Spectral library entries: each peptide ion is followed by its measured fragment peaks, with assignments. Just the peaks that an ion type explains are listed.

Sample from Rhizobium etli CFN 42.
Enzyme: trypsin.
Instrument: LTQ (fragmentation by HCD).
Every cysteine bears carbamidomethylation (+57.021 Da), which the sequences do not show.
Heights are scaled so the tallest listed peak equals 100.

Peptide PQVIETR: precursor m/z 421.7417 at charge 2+
112.088 2 imm R-NH3
158.093 6 y1-NH3
175.120 30 y1
185.166 4 int VI-CO
198.125 19 a2
213.161 2 int VI
226.120 63 b2
259.141 7 y2-NH3
276.168 46 y2
325.188 11 b3
364.211 13 y6-H2O++
388.183 3 y3-NH3
405.211 13 y3
413.229 14 p-NH3++
438.274 3 b4
518.296 41 y4
600.337 2 y5-NH3
617.365 100 y5
727.412 7 y6-H2O
728.398 31 y6-NH3
745.424 64 y6
Chance of being right: 99%

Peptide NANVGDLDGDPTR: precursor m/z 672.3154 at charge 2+
158.093 17 a2
169.062 4 b2-NH3
175.120 7 y1
186.088 38 b2
186.125 13 int NV-CO
214.120 5 int NV
272.137 5 a3
282.121 3 b3-H2O
283.105 8 b3-NH3
300.132 23 b3
356.195 2 y3-NH3
371.206 6 a4
373.221 47 y3
386.168 2 int NVGD
399.201 12 b4
488.248 1 y4
545.270 21 y5
554.228 2 b6-NH3
660.298 17 y6
773.383 18 y7
888.411 12 y8
927.420 3 y9-H2O
928.410 2 y9-NH3
945.431 100 y9
1044.500 32 y10
1141.521 5 y11-NH3
1158.543 21 y11
Chance of being right: 99%

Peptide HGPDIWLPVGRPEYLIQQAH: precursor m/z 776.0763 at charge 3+
110.072 77 imm H
136.076 16 imm Y
156.078 100 y1
195.089 66 b2
227.115 28 y2
326.174 19 int PDI
407.170 20 b4
520.252 16 b5
706.337 15 b6
754.409 25 y13++
770.404 19 p-NH3+++
809.418 14 b14++
819.419 21 b7
865.960 24 b15++
903.990 16 y15++
904.492 20 y15++ isotope
922.501 50 b16++
986.533 20 b17++
1050.562 21 b18++
1066.572 21 y18++
1086.078 29 b19++
1095.081 26 y19++
1507.813 20 y13
Chance of being right: 99%

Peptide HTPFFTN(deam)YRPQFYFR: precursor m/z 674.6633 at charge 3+
110.072 29 imm H
120.082 4 imm F
136.077 3 imm Y
175.120 9 y1
211.120 11 a2
217.135 3 int PF-CO
239.115 45 b2
245.130 4 int PF
588.804 100 y8++
608.275 5 int PFFTN(deam)
646.316 5 y9++
668.661 22 p-H2O+++
696.844 2 y10++
770.378 5 y11++
828.371 11 b7-H2O
843.912 4 y12++
846.381 2 b7
857.435 10 y6
883.431 3 y13-H2O++
883.927 4 y13-NH3++
892.439 76 y13++
942.963 9 y14++
1176.602 4 y8
1274.596 2 y9-NH3
Chance of being right: 99%

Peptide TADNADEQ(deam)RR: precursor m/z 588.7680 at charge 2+
112.087 4 imm R-NH3
145.098 21 a2
173.093 15 b2
175.120 27 y1
230.078 2 int DN
288.120 8 b3
313.211 3 y2-H2O
331.222 23 y2
385.136 3 b4-NH3
402.165 5 b4
416.143 3 int DNAD
436.698 7 y7-NH3++
445.212 100 y7++
456.175 3 b5-NH3
460.263 7 y3
473.201 5 b5
494.211 3 y8-NH3++
494.714 4 y8-NH3++ isotope
502.721 14 y8++
538.245 6 y9++
571.201 3 b6-NH3
571.296 3 y4-H2O
572.283 5 y4-NH3
579.764 23 p-H2O++
580.259 33 p-NH3++
686.324 4 y5-H2O
687.310 11 y5-NH3
704.332 5 y5
717.273 2 b7
757.362 3 y6-H2O
758.348 6 y6-NH3
846.312 3 b8
872.387 7 y7-NH3
889.412 3 y7
986.431 3 y8-H2O
987.419 17 y8-NH3
1002.419 10 b9
1004.448 4 y8
Chance of being right: 99%